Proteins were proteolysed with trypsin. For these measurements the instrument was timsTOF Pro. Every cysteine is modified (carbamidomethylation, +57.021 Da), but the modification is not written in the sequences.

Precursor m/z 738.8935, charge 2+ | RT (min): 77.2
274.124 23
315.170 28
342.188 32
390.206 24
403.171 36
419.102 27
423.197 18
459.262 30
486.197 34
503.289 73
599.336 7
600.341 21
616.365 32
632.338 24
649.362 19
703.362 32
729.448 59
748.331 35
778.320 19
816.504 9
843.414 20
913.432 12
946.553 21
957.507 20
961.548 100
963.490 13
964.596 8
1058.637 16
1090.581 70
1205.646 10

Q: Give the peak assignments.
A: 390.21 is y3 | 503.29 is y4 | 616.37 is y5 | 729.45 is y6 | 961.55 is y8 | 1090.58 is y9 | 703.36 is y12(2+) | 274.12 is b3 | 748.33 is b7 | 599.34 is y5-17 | 843.41 is b8-18 | 459.26 is internal TMLL

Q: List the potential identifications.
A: AMALETMLLLDQK
Conf.: 99%
Alternative assignments: none found